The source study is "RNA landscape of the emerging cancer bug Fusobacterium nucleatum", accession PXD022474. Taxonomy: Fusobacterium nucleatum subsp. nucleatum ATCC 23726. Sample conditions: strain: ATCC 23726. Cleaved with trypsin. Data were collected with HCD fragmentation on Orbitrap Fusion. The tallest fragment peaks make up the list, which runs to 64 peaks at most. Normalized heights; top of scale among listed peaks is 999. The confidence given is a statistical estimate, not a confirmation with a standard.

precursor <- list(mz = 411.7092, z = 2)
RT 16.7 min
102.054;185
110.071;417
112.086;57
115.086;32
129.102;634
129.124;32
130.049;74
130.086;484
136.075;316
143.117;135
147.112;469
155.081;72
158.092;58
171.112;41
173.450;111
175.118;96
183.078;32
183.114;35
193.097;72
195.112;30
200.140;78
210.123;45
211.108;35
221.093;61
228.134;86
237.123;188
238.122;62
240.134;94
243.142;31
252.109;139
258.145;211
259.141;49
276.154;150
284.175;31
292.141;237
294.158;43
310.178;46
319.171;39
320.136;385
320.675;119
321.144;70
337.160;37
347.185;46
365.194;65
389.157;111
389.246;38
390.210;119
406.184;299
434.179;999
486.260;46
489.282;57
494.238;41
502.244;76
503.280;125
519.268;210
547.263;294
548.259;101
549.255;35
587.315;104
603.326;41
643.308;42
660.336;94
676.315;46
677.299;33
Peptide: [Gln->pyro-Glu]-QAHNLEK [0.95]
Formula: C35H55N11O12
Precursor mass error: +0.8 ppm
Intensity explained: 69%
Protein match: Putative phage tail component domain protein (HMPREF0397_1336, D5RDQ1)
Protein positions: 355-361
Taxon: Fusobacterium nucleatum
Marked peaks: [(434.179, "b4"), (129.102, "y1-H2O"), (130.086, "y1-NH3"), (147.112, "y1"), (110.071, "immonium H"), (320.136, "b3"), (406.184, "a4"), (547.263, "b5"), (292.141, "a3"), (258.145, "y2-H2O"), (519.268, "a5"), (102.054, "immonium E"), (276.154, "y2"), (252.109, "internal-HN"), (503.280, "y4"), (320.675, "y5 2+"), (228.134, "internal-NL"), (200.140, "internal-NL-CO"), (155.081, "a2"), (365.194, "internal-HNL"), (486.260, "y4-NH3"), (676.315, "b6"), (347.185, "y6-H2O 2+"), (494.238, "internal-HNLE"), (389.246, "y3"), (183.078, "b2"), (243.142, "y4-H2O 2+")]
Probably mixed in: YGNVAGSR (2+), giving y1 175.118, b2 221.093, y3 319.171, y4 390.210, y5 489.282, y6 603.326